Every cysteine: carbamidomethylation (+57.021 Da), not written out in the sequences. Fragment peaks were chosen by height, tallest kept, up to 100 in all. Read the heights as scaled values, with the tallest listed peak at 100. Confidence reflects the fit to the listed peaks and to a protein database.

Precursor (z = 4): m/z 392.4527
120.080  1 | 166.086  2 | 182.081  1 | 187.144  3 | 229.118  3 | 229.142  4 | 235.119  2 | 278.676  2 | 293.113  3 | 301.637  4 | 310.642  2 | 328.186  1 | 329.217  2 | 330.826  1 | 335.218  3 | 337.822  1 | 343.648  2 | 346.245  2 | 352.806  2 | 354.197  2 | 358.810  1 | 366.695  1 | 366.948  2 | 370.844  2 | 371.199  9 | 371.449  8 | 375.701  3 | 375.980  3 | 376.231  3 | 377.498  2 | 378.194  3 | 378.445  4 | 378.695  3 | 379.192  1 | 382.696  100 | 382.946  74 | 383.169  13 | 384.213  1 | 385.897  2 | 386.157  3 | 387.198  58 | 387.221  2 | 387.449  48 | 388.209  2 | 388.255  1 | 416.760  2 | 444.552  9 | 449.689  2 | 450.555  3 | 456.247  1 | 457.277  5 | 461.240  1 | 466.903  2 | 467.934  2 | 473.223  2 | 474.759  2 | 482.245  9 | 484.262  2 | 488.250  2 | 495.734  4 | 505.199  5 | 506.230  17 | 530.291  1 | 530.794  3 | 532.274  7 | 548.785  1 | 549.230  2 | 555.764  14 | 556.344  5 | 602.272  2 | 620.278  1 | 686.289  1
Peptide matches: {"KSLQVIDPHTHEY": "99%"}
Mods: none | Chemical formula: C70H107N19O22 | Precursor error: -1.3 ppm | Bonds covered: 7 of 12 | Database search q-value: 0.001 | Residues the ladder does not order: K1-L3, D7-P8, T10-E12
Fragment assignments:
* 182.081 = y1
* 229.142 = b4(2+)
* 278.676 = b5(2+)
* 293.113 = y2-18
* 329.217 = b3
* 335.218 = b6(2+)
* 337.822 = y8(3+)
* 343.648 = y5(2+)
* 370.844 = y9(3+)
* 383.169 = y6-18(2+)
* 449.689 = y7(2+)
* 457.277 = b4
* 506.230 = y8(2+)
* 549.230 = y4
* 555.764 = y9(2+)
* 556.344 = b5
* 686.289 = y5

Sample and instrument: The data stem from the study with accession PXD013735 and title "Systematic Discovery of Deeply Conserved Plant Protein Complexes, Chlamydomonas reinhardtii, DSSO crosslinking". Derived from Chlamydomonas reinhardtii. Conditions of this sample: run type: fraction series; strain: UTEX 90; material: whole-cell native extract; treatment: DSSO crosslinking (0.5 mM, 1 hour); extract: size exclusion chromatography fraction of native extract; fraction: SEC fraction 6. Digestion was done with chymotrypsin. Spectra were acquired by CID fragmentation; the instrument was Orbitrap Fusion Lumos.